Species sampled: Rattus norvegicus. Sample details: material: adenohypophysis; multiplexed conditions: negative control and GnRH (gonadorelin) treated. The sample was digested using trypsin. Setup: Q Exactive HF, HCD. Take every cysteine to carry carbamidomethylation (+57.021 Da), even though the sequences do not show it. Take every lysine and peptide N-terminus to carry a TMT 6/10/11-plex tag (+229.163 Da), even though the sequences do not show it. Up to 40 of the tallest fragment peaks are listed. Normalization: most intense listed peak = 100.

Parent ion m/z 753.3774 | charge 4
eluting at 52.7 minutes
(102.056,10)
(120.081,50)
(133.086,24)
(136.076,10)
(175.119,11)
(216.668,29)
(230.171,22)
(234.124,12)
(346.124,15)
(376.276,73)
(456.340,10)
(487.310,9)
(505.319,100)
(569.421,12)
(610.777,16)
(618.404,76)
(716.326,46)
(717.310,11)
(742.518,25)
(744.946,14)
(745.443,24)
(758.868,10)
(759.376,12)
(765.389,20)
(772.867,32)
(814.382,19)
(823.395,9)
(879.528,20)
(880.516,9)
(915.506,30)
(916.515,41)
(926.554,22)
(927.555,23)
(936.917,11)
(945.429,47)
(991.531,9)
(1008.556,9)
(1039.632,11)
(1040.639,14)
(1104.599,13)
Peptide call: FM[+15.9949]LDHEDSPNLTEDLENFLEK
Probability correct: 0.99
Calculated monoisotopic mass: 3009.4683 Da
Precursor error: +4.0 ppm
Share of listed intensity explained: 58%
Bond coverage: 9 of 20
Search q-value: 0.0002
From protein: Nuclear mitotic apparatus protein 1 (Numa1, F1LW91)
Residues: 133-153
Labelled peaks:
102.056  immonium E
120.081  immonium F
230.171  cleaved tag
346.124  int(TED)
376.276  y1
487.310  y2-18
505.319  y2
610.777  b8^2
618.404  y3
716.326  b10^2
772.867  b11^2
814.382  b12-18^2
823.395  b12^2
936.917  b14-17^2
945.429  b14^2
991.531  y6-17
1008.556  y6